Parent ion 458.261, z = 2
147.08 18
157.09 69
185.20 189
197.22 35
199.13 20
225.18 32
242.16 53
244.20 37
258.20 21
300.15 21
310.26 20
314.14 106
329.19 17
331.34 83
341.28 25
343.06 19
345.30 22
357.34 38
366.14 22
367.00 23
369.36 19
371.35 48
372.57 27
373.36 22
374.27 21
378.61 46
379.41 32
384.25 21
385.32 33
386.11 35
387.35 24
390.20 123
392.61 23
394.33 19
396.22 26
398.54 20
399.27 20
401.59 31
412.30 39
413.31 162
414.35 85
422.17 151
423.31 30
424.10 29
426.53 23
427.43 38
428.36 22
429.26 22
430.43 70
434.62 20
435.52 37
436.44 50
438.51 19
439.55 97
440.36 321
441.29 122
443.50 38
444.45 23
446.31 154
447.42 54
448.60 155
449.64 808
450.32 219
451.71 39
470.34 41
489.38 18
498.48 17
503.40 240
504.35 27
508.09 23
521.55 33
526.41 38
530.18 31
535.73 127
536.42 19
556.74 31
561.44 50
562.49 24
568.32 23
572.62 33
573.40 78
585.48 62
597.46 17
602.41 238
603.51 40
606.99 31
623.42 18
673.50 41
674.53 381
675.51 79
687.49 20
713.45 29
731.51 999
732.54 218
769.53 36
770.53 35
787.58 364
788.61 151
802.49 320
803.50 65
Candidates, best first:
  IAEVLNEK, probability 99%
Calculated mass: 914.5073 Da | Cleavages seen: 6 of 7 | Protein's organism: Butyrivibrio fibrisolvens | Residues whose order the peaks leave open: N6-E7
Interpreted peaks: 185.20: b2; 258.20: y2-18; 314.14: b3; 390.20: y3; 413.31: b4; 449.64: p-18(2+); 503.40: y4; 504.35: y4 iso1; 526.41: b5; 602.41: y5; 603.51: y5 iso1; 713.45: y6-18; 731.51: y6; 732.54: y6 iso1; 769.53: b7; 802.49: y7; 803.50: y7 iso1

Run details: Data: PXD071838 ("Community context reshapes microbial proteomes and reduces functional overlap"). The protein sample was treated with trypsin for digestion. Tandem mass spectra were obtained by CID. Expect fragment mass errors of up to 0.5 m/z.